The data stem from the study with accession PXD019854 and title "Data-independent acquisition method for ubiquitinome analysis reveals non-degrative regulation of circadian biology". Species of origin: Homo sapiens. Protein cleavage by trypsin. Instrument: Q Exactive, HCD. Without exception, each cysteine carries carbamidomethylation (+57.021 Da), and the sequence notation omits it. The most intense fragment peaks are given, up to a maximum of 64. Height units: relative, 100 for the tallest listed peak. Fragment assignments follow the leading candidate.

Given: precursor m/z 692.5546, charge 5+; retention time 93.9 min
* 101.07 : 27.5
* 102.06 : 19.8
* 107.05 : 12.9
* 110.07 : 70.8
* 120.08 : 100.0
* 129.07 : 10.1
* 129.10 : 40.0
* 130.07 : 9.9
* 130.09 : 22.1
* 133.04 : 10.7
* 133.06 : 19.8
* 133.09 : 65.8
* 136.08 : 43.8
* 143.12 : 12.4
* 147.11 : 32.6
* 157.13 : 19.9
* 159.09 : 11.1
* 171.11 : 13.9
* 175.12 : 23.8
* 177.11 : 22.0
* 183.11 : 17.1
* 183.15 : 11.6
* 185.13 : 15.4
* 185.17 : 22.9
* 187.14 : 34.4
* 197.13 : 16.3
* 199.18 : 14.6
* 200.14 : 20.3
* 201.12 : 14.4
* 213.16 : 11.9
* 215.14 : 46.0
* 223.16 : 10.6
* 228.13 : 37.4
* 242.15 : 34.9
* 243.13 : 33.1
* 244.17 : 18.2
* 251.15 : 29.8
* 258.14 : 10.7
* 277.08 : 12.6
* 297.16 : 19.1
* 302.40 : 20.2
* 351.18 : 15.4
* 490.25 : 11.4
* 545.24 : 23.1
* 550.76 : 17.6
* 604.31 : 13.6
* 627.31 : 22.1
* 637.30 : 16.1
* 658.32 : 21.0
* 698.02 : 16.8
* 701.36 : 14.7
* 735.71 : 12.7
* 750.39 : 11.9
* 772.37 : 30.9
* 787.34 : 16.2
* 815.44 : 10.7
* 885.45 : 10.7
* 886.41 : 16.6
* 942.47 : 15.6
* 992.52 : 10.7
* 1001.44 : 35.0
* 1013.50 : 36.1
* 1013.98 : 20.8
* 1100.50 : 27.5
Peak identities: 147.11 [y1 +K] | 490.25 [y4 +DVE] | 627.31 [y5 +H] | 787.34 [y6 +C] | 886.41 [y7 +V] | 1001.44 [y8 +D] | 1100.50 [y9 +V] | 550.76 [y9^2] | 545.24 [b4] | 658.32 [b5 +I] | 772.37 [b6 +N] | 885.45 [b7 +I] | 942.47 [b8 +G] | 1013.50 [b9 +A] | 129.10 [y1-H2O] | 130.09 [y1-NH3] | 258.14 [y2-H2O] | 130.07 [y2-NH3^2] | 242.15 [int IGA] | 101.07 [immonium Q] | 102.06 [immonium E] | 110.07 [immonium H] | 133.04 [immonium C(cam)] | 136.08 [immonium Y]
Peptide candidates:
#1 DYIH(+15.99)INIGALELSANHNILQIVDVCHDVEK | very low